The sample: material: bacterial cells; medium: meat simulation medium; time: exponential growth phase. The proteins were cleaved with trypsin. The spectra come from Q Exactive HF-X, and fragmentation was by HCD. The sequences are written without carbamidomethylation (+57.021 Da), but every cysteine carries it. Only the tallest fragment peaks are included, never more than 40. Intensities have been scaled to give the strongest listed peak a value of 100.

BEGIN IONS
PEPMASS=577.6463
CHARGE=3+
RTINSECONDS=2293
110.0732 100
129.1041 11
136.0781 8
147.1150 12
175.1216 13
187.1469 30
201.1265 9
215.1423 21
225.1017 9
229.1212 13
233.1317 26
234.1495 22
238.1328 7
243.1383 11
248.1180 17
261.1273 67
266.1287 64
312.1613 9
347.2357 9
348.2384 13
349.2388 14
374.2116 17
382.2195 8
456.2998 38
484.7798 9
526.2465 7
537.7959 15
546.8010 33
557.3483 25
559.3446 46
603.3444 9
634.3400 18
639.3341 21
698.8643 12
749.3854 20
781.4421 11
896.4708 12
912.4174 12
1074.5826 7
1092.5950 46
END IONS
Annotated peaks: 175.1216 y1, 456.2998 y4, 557.3483 y5, 781.4421 y7, 896.4708 y8, 1092.5950 y10, 546.8010 y10++, 603.3444 y11++, 266.1287 b3, 526.2465 b5, 639.3341 b6, 382.2195 y7-H2O++, 1074.5826 y10-H2O, 537.7959 y10-H2O++, 248.1180 b3-H2O, 238.1328 a3, 225.1017 int SH, 233.1317 int PY-CO, 261.1273 int PY, 312.1613 int PVD, 374.2116 int PYI, 110.0732 Imm-H, 136.0781 Imm-Y
Assignment: AGHPYIPVDSHTPLAR
Confidence in the match: firm
Alternative assignments: none found
Elemental formula: C78H119N23O22
Calculated monoisotopic mass: 1729.8900 Da
Mass error: +15.6 ppm
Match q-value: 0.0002